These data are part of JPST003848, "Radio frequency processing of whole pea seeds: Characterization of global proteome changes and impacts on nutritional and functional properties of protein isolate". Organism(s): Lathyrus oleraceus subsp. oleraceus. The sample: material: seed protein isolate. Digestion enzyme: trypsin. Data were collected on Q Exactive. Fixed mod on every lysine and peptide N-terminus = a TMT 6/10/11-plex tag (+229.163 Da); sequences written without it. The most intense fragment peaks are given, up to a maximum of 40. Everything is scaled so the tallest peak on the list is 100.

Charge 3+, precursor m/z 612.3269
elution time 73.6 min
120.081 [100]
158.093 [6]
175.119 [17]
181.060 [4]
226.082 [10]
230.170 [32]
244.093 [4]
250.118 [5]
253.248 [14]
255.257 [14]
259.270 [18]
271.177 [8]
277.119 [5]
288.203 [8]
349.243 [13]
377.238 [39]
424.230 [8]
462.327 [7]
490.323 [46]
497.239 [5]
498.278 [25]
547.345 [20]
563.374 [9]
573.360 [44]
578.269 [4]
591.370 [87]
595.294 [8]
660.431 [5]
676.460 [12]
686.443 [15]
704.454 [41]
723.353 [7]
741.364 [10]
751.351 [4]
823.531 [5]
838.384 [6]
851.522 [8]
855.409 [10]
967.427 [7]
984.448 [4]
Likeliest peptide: FLTLFENENGH(+15.99)IR, probability 0.75
Precursor neutral mass: 1833.959 Da
What each peak is: 120.08 is F immonium; 158.09 is y(1)-NH3; 175.12 is y(1); 226.08 is EN-H2O internal; 230.17 is cleaved tag; 244.09 is EN internal; 271.18 is y(2)-NH3; 277.12 is FE internal; 288.20 is y(2); 349.24 is a(1); 377.24 is b(1); 424.23 is y(3)-NH3; 462.33 is a(2); 490.32 is b(2); 498.28 is y(4); 563.37 is a(3); 573.36 is b(3)-H2O; 591.37 is b(3); 595.29 is y(5)-NH3; 676.46 is a(4); 686.44 is b(4)-H2O; 704.45 is b(4); 723.35 is y(6)-H2O; 741.36 is y(6); 823.53 is a(5); 838.38 is y(7)-NH3; 851.52 is b(5); 855.41 is y(7); 967.43 is y(8)-NH3; 984.45 is y(8)